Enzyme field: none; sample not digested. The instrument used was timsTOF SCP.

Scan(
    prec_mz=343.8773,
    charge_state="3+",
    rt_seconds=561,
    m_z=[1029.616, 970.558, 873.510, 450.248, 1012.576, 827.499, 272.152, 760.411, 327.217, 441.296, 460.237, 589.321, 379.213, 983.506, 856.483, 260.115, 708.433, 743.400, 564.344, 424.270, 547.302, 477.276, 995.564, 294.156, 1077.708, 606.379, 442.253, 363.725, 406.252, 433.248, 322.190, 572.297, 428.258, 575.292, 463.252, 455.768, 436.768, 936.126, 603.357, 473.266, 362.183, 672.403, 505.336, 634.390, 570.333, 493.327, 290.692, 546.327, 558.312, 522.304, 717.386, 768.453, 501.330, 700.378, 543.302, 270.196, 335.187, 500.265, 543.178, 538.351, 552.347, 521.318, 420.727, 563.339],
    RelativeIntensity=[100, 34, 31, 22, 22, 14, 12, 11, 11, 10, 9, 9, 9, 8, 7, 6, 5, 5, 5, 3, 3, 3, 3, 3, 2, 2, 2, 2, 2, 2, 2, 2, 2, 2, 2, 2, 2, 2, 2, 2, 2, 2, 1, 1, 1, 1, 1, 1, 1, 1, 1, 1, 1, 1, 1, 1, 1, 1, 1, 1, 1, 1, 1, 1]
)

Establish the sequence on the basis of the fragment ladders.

Precursor m/z 343.8773, charge 3+, neutral mass 1028.610 Da.

We read the y series from the C-terminus, starting from water plus a proton (19.018):
y2 322.190: +303.172 = possibly F + R (order not shown)
y3 379.213: +57.023 = G
y4 450.248: +71.035 = A
y? 760.411: +310.163 = a gap, not read here
y? 873.510: +113.099 = L/I
MH+ minus the last y ion: 156.11 = R

b series (read from the N-terminus; start 1.007, a proton):
b2 270.196: +269.189 = possibly L/I + R (order not shown)
b3 327.217: +57.021 = G
b4 424.270: +97.053 = P
b? 708.433: +284.163 = possibly Q + R (order not shown)
What is left from the last b ion to MH+ less water: 303.17 = possibly F + R (order not shown)

The complement of y 450.248 lies 156.11 from b 424.270: R

The steps fix RLGPRAG{303.172}, where a mass stands for residues that they leave open. L is written for L/I.

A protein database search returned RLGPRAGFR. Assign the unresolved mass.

The gap of 303.172 is FR, calculated 303.170.
Peptide mass: 1028.599 Da (calculated).

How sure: 0.99
Peaks accounted for:
  270.196 b2
  290.692 b5 2+
  322.190 y2
  327.217 b3
  362.183 y3-NH3
  379.213 y3
  406.252 b4-H2O
  424.270 b4
  428.258 b8 2+
  450.248 y4
  563.339 b5-NH3
  589.321 y5-NH3
  634.390 b6-NH3
  708.433 b7
  743.400 y7-NH3
  760.411 y7
  856.483 y8-NH3
  873.510 y8
  1029.616 p